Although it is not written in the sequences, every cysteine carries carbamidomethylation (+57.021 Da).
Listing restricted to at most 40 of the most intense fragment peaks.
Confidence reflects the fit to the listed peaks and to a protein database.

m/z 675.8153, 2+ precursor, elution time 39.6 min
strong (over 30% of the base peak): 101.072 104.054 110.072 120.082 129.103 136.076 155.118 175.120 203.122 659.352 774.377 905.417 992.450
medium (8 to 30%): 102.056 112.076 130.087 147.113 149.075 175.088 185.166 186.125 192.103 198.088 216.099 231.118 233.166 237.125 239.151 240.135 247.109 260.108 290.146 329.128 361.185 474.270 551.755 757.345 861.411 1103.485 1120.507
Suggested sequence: VMQSMN[+0.9840]GQLADR
Probability correct: 99%
Mods: deamidation on N6
Monoisotopic mass: 1349.6068 Da
Precursor mass error: +6.9 ppm
Share of listed intensity explained: 56%
Cleavages seen: 9 of 11
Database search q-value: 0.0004
Neutral mass: 1349.616 Da
Order not shown by the fragments: V1-M2, G7-Q8
Peak labels: 175.12 (y1), 290.15 (y2), 361.19 (y3), 474.27 (y4), 659.35 (y6), 774.38 (y7), 905.42 (y8), 992.45 (y9), 1120.51 (y10), 231.12 (b2), 757.35 (y7-NH3), 1103.49 (y10-NH3), 551.76 (y10-H2O^2+), 203.12 (a2), 198.09 (QS-H2O internal), 216.10 (QS internal), 260.11 (MQ internal), 101.07 (immonium Q), 104.05 (immonium M)

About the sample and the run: Organisms in this study: Candidatus Kuenenia stuttgartensis and Candidatus Brocadia sapporoensis. The sample: material: enrichment culture biomass. Proteolysis was carried out with trypsin. Acquired on Q Exactive with HCD.